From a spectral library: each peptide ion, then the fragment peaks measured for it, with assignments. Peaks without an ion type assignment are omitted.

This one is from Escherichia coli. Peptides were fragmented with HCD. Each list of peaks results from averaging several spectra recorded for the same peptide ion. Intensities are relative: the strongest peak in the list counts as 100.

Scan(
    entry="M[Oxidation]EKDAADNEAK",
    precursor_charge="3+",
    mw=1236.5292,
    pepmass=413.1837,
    ms2={102.055: (14.1, "immonium E"), 115.087: (21.0, "internal AA-CO"), 129.103: (82.7, "y1-H2O+"), 130.087: (32.3, "y1-NH3+"), 143.082: (15.4, "internal AA"), 147.113: (46.8, "y1+"), 200.140: (10.2, "y2-H2O+"), 218.150: (72.0, "y2+"), 230.077: (15.9, "internal DN"), 244.093: (16.0, "internal NE"), 249.093: (6.7, "a2+"), 277.087: (6.2, "b2+"), 296.123: (19.7, "b5++"), 315.131: (10.1, "internal NEA"), 329.183: (26.1, "y3-H2O+"), 347.196: (13.1, "y3+"), 359.120: (18.0, "internal DNE"), 391.852: (40.8, "prec-CH4SO+++"), 437.168: (6.0, "b8-H2O++"), 444.211: (11.4, "y4-NH3+"), 461.237: (51.6, "y4+"), 520.208: (17.1, "b4+"), 527.245: (11.2, "b5-CH4SO+"), 536.749: (7.9, "y10-H2O++"), 559.238: (17.4, "y5-NH3+"), 576.264: (100.0, "y5+"), 591.246: (32.4, "b5+"), 598.284: (7.8, "b6-CH4SO+"), 647.303: (22.9, "y6+"), 662.277: (6.9, "b6+"), 718.341: (9.2, "y7+"), 833.362: (11.1, "y8+")}
)
Assignment confidence: 99%

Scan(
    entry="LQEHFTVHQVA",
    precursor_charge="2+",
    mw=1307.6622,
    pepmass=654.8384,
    ms2={101.071: (27.5, "immonium Q"), 102.055: (5.6, "immonium E"), 110.071: (100.0, "immonium H"), 120.081: (22.1, "immonium F"), 225.124: (8.6, "b2-NH3+"), 242.150: (17.5, "b2+"), 299.172: (11.7, "y3-H2O+"), 414.181: (5.8, "internal EHF"), 454.244: (7.1, "y4+"), 480.260: (6.3, "a4+"), 496.753: (6.7, "b8++"), 508.254: (9.1, "b4+"), 738.358: (10.1, "b6-H2O+"), 756.370: (13.4, "b6+"), 827.446: (4.9, "a7+"), 837.428: (14.2, "b7-H2O+"), 855.436: (17.6, "b7+"), 992.490: (9.3, "b8+")}
)
Assignment confidence: 99%

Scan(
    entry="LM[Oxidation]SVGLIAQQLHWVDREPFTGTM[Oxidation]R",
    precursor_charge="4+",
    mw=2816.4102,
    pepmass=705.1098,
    ms2={110.071: (25.1, "immonium H"), 120.080: (100.0, "immonium F"), 143.117: (16.2, "internal GL-CO"), 159.112: (27.6, "internal SV-CO"), 171.113: (21.9, "internal GL"), 175.118: (27.9, "y1+"), 187.107: (16.6, "internal SV"), 197.128: (24.7, "b2-CH4SO+"), 244.129: (31.1, "internal SVG"), 261.125: (57.6, "b2+"), 284.197: (17.5, "internal GLI"), 330.146: (23.6, "b3-H2O+"), 348.157: (22.9, "b3+"), 357.214: (20.4, "internal SVGL"), 662.817: (13.4, "y11++"), 696.675: (25.3, "y17+++"), 723.859: (13.9, "y12-CH4SO++"), 724.351: (13.7, "y12-CH4SO++ 13C"), 734.367: (24.0, "y18+++"), 755.854: (29.2, "y12++"), 791.067: (53.9, "y20+++"), 792.390: (26.9, "y13-CH4SO++"), 824.396: (38.5, "y13++"), 853.108: (21.1, "y22+++"), 853.437: (40.6, "y22+++ 13C"), 880.941: (17.8, "y14++"), 881.430: (19.8, "y14++ 13C"), 944.954: (21.5, "y15++"), 1008.987: (18.1, "y16++"), 1009.488: (25.7, "y16++ 13C"), 1012.502: (49.1, "y17-CH4SO++"), 1044.502: (56.3, "y17++"), 1101.047: (30.3, "y18++")}
)
Assignment confidence: 99%